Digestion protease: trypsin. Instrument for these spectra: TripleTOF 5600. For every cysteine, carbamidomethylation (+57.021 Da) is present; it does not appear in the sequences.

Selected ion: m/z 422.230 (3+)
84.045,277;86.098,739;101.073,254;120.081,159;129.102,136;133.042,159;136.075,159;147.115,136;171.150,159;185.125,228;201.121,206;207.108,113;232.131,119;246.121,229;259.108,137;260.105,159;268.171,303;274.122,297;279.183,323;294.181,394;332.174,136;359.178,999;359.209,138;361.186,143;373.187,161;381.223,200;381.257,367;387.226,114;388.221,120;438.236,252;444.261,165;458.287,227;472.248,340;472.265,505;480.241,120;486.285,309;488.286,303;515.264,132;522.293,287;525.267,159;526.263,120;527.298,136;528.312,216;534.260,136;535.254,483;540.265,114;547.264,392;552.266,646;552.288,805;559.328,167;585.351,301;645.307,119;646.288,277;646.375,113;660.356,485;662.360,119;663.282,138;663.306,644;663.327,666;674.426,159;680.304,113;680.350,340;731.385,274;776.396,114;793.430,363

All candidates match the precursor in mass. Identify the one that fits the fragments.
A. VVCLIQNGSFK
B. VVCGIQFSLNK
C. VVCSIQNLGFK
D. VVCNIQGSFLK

A fits best. b and y ions matched in the spectrum: 8 for A, 2 for B, 3 for C and 2 for D.

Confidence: very strong, 99%
Ion assignments:
y1 147.115
y2 294.181
y3 381.223
y4 438.236
y5 552.288
y6 680.350
y7 793.430
b3 359.178
b4 472.265
b5 585.351
y5-17 535.254
y6-17 663.306
y7-17 776.396
y9-17^2 525.267
a2 171.150
NGS internal 259.108
Q-17 immonium 84.045
L/I immonium 86.098
Q immonium 101.073
F immonium 120.081